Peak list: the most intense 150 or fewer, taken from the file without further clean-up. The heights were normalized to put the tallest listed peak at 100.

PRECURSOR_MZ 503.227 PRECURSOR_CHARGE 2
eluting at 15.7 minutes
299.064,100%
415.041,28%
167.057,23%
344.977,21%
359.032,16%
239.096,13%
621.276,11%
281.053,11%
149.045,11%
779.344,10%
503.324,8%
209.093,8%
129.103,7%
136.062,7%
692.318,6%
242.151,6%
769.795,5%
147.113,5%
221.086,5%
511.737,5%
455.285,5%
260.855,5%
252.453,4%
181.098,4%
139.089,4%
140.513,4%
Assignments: {"129.103": "y1-H2O", "147.113": "y1", "209.093": "b2-H2O", "621.276": "y5", "692.318": "y6", "779.344": "y7"}
Candidates:
1) EPSASEEEK, highly likely
Calculated mass: 1004.4298 Da
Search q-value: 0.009
Protein match: DNA repair and recombination protein RAD54B (RAD54B, Q9Y620)
Position in protein: 501-509
Organism: Homo sapiens
Measured neutral mass: 1004.439 Da

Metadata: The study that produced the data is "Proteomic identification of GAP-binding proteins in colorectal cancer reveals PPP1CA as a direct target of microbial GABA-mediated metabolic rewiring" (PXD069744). Sample from Homo sapiens. Sample conditions: strain: RKO; material: cell lysate; health: colorectal cancer; treatment: vehicle (DMSO). Enzyme used for proteolysis: trypsin. The fragmentation method was HCD, and the measurements were made on Orbitrap Fusion Lumos.